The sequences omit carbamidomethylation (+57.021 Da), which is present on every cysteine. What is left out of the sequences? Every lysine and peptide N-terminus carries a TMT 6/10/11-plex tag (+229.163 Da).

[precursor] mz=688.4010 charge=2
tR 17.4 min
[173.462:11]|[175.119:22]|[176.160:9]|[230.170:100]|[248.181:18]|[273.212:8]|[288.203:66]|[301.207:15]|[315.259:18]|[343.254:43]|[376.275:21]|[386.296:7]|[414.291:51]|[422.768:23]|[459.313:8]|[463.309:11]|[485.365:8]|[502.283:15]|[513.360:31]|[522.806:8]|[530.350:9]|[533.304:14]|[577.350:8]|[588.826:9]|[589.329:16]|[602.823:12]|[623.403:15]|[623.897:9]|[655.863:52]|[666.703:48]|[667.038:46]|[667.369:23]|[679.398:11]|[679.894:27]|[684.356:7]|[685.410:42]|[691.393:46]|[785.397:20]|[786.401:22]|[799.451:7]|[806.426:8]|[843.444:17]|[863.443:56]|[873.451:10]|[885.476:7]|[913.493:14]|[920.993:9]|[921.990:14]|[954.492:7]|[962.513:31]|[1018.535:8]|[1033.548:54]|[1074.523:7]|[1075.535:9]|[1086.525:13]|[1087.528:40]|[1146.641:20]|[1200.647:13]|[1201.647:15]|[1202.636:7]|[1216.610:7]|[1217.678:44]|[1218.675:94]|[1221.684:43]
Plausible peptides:
  LAVGDNNSK	very high
Mods: only the fixed ones
Formula: C53[13C]8H104N14[15N]2O19
Theoretical neutral mass: 1374.7873 Da
Matched intensity: 40%
Bond coverage: 8 of 8
Species: Homo sapiens
Measured neutral mass: 1374.787 Da
Explained peaks: {"tag ion": 230.17, "a1": 315.26, "b1": 343.25, "y1": 376.28, "a2": 386.30, "b2": 414.29, "y2": 463.31, "a3": 485.37, "b3": 513.36, "y3": 577.35, "precursor-H2O^2+": 679.40, "precursor-NH3^2+": 679.89, "b5": 685.41, "y4": 691.39, "b6": 799.45, "y5": 806.43, "y6": 863.44, "b7": 913.49, "y7": 962.51, "y8": 1033.55}
Probable co-eluting peptide: ASNPADVSDLR (2+, m/z 687.36): y1 175.12, y2 288.20, b3 502.28, y5 589.33, b6 785.40, b9 1086.53

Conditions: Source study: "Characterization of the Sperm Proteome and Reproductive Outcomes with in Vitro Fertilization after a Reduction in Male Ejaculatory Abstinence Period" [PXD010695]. The origin of the sample is Homo sapiens. Recorded for this sample: material: sperm from semen; clinical group: normal. Digestion protease: trypsin. The fragmentation method was HCD, and the measurements were made on Orbitrap Fusion.